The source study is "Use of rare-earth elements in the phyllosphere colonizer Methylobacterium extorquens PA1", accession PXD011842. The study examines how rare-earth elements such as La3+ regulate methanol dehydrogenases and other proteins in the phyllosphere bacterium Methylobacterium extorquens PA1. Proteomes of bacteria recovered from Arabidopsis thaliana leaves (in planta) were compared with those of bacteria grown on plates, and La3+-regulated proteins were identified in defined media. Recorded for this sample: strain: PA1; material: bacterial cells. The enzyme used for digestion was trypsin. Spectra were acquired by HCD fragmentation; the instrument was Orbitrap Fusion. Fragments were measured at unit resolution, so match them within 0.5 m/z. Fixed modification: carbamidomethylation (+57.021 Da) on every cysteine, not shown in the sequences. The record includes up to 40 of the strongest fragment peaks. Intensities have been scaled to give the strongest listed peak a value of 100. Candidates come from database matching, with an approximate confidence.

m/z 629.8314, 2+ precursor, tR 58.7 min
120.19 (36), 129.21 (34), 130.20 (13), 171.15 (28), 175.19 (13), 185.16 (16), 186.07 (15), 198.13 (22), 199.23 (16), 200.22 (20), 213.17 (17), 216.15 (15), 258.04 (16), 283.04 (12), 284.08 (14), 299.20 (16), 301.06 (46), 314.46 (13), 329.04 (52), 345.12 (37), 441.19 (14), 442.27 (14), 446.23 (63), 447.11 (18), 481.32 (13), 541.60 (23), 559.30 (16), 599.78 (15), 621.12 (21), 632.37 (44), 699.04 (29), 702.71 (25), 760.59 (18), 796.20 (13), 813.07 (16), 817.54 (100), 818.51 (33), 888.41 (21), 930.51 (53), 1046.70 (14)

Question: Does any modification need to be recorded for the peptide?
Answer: None.

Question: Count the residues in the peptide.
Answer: 12 amino acid residues.

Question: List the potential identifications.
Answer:
1. ASGLLGQWPSSR	0.99

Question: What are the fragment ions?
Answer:
- y1, 175.19
- y4, 446.23
- y5, 632.37
- y6, 760.59
- y7, 817.54
- y8, 930.51
- b3, 216.15
- b4, 329.04
- b5, 442.27
- b3-H2O, 198.13
- b6-H2O, 481.32
- precursor-H2O++, 621.12
- y4 isotope, 447.11
- y7 isotope, 818.51

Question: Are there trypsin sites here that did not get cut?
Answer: No site was missed.

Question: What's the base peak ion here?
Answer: The signal at m/z 817.54 corresponds to y7, namely the last 7 residues (GQWPSSR), charge 1+.